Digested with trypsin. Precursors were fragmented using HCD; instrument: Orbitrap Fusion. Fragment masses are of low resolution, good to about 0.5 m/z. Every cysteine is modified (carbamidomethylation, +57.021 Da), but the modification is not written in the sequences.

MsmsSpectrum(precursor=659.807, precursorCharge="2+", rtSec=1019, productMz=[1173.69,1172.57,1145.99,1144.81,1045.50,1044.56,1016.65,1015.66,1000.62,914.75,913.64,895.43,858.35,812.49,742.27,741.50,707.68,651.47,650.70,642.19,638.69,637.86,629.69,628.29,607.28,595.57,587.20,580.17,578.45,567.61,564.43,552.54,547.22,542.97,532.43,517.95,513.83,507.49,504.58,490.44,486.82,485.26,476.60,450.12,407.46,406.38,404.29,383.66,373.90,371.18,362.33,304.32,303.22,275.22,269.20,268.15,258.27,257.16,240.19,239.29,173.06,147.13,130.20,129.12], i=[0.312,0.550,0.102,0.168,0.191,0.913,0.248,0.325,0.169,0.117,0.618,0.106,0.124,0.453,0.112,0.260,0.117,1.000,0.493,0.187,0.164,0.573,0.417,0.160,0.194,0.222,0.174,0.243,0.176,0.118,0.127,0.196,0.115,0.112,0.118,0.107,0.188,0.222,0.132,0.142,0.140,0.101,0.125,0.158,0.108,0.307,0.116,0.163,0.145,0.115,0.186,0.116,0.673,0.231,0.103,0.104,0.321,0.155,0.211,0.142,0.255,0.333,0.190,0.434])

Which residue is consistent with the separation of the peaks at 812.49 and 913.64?
The gap equals 101.15 and corresponds to threonine (T), which has a residue mass of 101.05.

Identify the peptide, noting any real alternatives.
[Gln->pyro-Glu]-QRDQTEATMQK
ID confidence: 0.99

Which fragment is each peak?
147.13: y1; 275.22: y2; 406.38: y3; 507.49: y4; 578.45: y5; 707.68: y6; 268.15: b2; 741.50: b6; 812.49: b7; 913.64: b8; 1044.56: b9; 1172.57: b10; 129.12: y1-H2O; 490.44: y4-NH3; 895.43: b8-H2O; 240.19: a2; 650.70: precursor-H2O^2+; 407.46: y3 M+1; 914.75: b8 M+1; 1045.50: b9 M+1; 1173.69: b10 M+1

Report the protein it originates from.
Peptidase M23B (TK0001_5153, A0A2N9AWS1), residues 673 to 683; number of other genes with the same peptide: 1.